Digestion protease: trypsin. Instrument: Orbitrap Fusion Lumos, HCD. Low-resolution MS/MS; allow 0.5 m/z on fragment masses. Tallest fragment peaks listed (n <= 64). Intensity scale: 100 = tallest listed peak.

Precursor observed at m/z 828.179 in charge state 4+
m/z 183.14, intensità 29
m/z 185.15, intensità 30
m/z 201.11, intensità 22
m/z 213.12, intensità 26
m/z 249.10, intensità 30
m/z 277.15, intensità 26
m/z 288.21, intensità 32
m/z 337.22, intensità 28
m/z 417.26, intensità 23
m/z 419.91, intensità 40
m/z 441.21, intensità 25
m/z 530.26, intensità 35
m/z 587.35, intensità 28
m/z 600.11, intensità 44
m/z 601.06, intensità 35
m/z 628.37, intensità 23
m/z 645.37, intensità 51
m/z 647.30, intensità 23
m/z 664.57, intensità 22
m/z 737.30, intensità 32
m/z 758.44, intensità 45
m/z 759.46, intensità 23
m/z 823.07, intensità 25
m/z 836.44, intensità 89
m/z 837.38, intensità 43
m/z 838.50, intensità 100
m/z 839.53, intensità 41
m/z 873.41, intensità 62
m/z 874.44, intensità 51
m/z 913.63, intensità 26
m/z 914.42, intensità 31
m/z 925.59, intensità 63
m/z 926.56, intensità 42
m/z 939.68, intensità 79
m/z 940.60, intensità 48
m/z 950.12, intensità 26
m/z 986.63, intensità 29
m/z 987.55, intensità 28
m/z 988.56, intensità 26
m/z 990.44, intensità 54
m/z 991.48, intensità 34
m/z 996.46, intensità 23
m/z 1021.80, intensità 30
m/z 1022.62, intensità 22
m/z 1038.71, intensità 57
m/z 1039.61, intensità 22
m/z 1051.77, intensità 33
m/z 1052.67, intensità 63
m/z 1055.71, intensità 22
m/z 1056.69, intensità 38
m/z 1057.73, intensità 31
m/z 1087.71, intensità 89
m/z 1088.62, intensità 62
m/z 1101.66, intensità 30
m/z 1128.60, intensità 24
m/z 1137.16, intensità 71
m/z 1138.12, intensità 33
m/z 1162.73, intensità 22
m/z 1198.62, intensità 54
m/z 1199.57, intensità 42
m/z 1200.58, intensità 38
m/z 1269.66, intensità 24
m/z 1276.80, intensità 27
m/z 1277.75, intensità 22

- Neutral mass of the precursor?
  Taking the proton mass 1.00728 off the m/z and then multiplying by 4 gives 3308.687 Da.

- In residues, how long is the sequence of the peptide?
  Length: 31 residues.

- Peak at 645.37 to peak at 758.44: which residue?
  Observed difference: 113.07. Matching residue: leucine or isoleucine (L/I). Residue mass: 113.08.

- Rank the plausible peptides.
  {"AGVGEHADVPGPIIVEEKLEAPDIDLDLELR": "fairly high, 90%"}

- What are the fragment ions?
  873.41 (y7), 990.44 (b11), 1198.62 (y10), 645.37 (y5), 758.44 (y6), 1199.57 (y10 13C), 1056.69 (b21²⁺), 530.26 (y4), 991.48 (b11 13C), 737.30 (b8), 288.21 (y2), 1101.66 (y9), 986.63 (y8), 1276.80 (b25²⁺), 1269.66 (y11), 759.46 (y6 13C), 417.26 (y3), 628.37 (y5-NH3), 1055.71 (y18²⁺), 1162.73 (b23²⁺)

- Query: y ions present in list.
  y2, y3, y4, y5, y6, y7, y8, y9, y10, y11 and y18.

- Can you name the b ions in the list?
  b8, b11, b21, b23 and b25.

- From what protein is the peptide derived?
  Titin (TTN, Q8WZ42), residues 23846 to 23876.